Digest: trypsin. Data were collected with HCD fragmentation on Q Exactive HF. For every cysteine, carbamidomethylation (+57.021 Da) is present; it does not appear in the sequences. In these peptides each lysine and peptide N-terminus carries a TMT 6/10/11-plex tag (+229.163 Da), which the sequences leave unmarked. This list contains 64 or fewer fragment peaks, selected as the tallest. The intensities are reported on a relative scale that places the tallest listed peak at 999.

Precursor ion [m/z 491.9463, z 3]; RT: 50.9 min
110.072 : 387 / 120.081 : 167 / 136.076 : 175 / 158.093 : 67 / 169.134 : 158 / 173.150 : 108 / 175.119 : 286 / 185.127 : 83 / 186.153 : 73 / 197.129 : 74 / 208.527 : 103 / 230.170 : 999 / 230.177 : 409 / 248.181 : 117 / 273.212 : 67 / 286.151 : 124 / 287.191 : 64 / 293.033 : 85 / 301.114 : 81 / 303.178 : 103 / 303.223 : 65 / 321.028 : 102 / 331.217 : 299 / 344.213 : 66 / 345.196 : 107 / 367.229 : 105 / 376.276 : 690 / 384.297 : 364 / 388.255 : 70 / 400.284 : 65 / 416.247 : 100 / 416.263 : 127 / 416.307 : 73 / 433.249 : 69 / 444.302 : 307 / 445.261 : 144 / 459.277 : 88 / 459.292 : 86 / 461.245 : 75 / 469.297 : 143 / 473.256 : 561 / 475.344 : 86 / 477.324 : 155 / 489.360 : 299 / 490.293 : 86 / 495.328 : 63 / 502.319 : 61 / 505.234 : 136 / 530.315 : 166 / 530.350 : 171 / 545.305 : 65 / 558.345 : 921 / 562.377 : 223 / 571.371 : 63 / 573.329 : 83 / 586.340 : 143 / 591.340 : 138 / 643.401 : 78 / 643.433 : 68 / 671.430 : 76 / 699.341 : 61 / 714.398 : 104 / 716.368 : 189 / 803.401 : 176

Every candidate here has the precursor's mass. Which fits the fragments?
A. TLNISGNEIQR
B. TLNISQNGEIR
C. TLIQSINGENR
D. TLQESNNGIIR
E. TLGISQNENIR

Answer: A

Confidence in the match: 99%
What each peak is:
158.093  y1-17
175.119  y1
230.170  cleaved tag
286.151  y2-17
301.114  int(GNE)
303.178  y2
303.223  a1
331.217  b1
416.263  y3
416.307  a2
444.302  b2
530.350  a3
545.305  y4
558.345  b3
643.433  a4
671.430  b4
699.341  y6-17
716.368  y6
803.401  y7
Another precursor seems to contribute: GGEIQPVSVK, charge 3, m/z 491.30; its peaks: b2 344.213, y1 376.276, b3 473.256, y2 475.344, y3 562.377, b4 586.340, b5 714.398